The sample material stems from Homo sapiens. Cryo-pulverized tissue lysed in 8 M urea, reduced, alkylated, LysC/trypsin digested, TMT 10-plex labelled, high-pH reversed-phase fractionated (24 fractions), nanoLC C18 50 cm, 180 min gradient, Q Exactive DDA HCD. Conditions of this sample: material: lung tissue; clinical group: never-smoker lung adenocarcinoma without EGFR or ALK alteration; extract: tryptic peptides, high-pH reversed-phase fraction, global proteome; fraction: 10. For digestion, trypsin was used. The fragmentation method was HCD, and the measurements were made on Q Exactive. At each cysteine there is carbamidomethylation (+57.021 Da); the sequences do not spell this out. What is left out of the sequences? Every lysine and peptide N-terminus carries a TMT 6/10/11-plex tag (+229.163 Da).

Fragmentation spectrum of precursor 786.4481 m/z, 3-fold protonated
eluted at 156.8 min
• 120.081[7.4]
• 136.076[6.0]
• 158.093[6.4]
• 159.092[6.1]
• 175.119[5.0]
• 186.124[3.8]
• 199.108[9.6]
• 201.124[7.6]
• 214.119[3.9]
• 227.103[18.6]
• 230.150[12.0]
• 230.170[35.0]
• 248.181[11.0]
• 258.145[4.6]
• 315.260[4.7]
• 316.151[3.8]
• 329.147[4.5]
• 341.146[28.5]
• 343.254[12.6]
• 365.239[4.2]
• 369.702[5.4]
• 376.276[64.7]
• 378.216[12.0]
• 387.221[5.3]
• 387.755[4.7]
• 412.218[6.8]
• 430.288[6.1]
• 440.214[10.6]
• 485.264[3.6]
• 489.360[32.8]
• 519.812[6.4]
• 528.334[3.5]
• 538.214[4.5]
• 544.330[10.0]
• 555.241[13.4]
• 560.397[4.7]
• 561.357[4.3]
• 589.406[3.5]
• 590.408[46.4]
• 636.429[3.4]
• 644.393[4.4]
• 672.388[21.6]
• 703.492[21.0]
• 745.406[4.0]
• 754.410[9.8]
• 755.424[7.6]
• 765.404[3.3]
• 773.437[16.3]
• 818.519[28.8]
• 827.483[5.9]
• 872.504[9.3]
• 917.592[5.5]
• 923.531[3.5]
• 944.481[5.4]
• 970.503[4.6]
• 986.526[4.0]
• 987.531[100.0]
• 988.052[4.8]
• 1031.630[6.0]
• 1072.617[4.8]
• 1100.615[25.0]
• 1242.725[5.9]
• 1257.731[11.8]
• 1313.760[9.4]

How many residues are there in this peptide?
Peptide length = 17 residues.

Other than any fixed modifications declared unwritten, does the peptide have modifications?
No modifications to list.

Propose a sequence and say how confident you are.
LSNQTVDIPENVDITLK [very strong]

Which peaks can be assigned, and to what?
376.276 y1 | 489.360 y2 | 590.408 y3 | 703.492 y4 | 818.519 y5 | 917.592 y6 | 1031.630 y7 | 1257.731 y9 | 343.254 b1 | 430.288 b2 | 544.330 b3 | 672.388 b4 | 773.437 b5 | 872.504 b6 | 987.531 b7 | 1100.615 b8 | 755.424 b5-18 | 970.503 b7-17 | 315.260 a1 | 644.393 a4 | 1072.617 a8 | 186.124 NV-28 internal | 199.108 PE-28 internal | 201.124 TV internal | 214.119 NV internal | 227.103 PE internal | 316.151 TVD internal | 329.147 NVD internal | 341.146 PEN internal | 440.214 PENV internal | 555.241 PENVD internal | 230.170 tag ion

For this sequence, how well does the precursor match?
The mass error is -1.3 ppm, as the calculated m/z is 786.4491.

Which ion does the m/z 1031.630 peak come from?
m/z 1031.630: y7, the last 7 residues (NVDITLK), charge 1+.

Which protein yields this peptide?
Large ribosomal subunit protein uL6 (RPL9, P32969), residues 5 to 21.